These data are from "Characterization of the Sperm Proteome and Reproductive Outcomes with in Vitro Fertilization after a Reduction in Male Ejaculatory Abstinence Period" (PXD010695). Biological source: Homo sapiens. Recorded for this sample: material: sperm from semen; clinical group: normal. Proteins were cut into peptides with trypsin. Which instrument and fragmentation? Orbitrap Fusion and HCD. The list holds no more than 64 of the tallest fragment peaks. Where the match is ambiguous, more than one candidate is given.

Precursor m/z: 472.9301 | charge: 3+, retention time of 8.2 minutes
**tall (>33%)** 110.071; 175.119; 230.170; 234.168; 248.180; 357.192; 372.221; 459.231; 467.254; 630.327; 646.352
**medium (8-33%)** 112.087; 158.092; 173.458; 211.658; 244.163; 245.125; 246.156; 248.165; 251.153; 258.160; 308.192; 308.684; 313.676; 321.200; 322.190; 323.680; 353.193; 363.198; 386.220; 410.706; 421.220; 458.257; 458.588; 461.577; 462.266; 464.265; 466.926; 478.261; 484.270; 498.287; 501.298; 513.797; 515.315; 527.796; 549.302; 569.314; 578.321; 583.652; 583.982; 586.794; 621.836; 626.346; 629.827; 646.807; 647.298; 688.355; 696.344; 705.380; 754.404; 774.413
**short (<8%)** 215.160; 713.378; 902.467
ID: [TMT6plex]-REQQPSVTSR 99%
Mods: a TMT 6/10/11-plex tag on the N-terminus
Precursor error: +0.1 ppm
Bond coverage: 8 of 9
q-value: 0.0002
Protein: DnaJ homolog subfamily B member 2 (DNAJB2, P25686)
Order taken from the database: R1-E2
Ions assigned:
mz,ion
175.119,y1
363.198,y3
462.266,y4
549.302,y5
646.352,y6
323.680,y6++
774.413,y7
902.467,y8
515.315,b2
258.160,b2++
322.190,b3++
386.220,b4++
478.261,b6++
527.796,b7++
578.321,b8++
621.836,b9++
158.092,y1-NH3
245.125,y2-NH3
498.287,b2-NH3
626.346,b3-NH3
313.676,b3-NH3++
754.404,b4-NH3
569.314,b8-H2O++
466.926,prec-H2O+++
467.254,prec-NH3+++
112.087,imm R-NH3
230.170,cleaved tag